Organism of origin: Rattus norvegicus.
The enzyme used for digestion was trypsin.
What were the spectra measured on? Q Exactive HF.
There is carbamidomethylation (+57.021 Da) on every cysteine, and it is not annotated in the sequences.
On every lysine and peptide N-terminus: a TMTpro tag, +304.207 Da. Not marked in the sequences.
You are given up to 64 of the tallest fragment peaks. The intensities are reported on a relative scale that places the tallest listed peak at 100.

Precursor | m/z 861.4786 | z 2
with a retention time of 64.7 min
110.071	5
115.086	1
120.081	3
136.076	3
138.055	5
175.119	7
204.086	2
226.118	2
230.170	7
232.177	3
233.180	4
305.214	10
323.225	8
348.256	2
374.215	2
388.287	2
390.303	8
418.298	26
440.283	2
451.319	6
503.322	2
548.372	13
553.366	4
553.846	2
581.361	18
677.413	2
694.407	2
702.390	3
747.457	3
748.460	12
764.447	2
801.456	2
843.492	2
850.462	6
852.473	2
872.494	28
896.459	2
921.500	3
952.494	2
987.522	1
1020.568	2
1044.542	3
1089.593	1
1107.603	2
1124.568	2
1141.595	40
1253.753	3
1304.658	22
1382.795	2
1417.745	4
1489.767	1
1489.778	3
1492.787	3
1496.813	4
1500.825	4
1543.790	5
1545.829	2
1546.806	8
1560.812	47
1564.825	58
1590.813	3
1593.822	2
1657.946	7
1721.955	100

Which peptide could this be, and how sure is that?
LYPGDAVSLQGAAR
Reliability: 99%

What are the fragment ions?
136.076 = imm. Y; 175.119 = y1; 305.214 = whole tag; 374.215 = y4; 390.303 = a1; 418.298 = b1; 553.366 = a2; 581.361 = b2; 702.390 = y7; 801.456 = y8; 850.462 = b5; 852.473 = prec-H2O++; 872.494 = y9; 921.500 = b6; 987.522 = y10; 1020.568 = b7; 1044.542 = y11; 1089.593 = b8-H2O; 1107.603 = b8; 1124.568 = y12-NH3; 1141.595 = y12; 1304.658 = y13; 1721.955 = prec

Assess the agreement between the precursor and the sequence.
m/z (calc) = 861.4789; error = -0.4 ppm.

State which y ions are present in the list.
y1, y4, y7, y8, y9, y10, y11, y12 and y13.